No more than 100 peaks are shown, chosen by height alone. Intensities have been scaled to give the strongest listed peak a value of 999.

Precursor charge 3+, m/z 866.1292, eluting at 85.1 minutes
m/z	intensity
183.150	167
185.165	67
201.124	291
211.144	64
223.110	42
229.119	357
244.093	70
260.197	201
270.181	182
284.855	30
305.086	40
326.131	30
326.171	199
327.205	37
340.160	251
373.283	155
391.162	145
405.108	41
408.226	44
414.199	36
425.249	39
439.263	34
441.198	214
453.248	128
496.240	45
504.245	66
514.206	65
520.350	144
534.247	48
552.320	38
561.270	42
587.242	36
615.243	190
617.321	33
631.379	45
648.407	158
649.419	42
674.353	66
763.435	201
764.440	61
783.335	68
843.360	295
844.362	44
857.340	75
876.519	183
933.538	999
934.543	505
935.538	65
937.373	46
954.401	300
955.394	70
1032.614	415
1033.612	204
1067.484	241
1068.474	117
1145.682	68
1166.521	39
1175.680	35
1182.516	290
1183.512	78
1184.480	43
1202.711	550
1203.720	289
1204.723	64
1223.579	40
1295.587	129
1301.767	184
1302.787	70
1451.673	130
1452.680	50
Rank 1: no reliable match

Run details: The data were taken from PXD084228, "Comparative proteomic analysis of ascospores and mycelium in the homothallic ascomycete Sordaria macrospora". The biological material was derived from Sordaria macrospora. The sample: genotype: wild type; medium: SWG medium. Enzymatic digestion was performed using trypsin. Fragmentation by HCD; spectra measured on Q Exactive HF.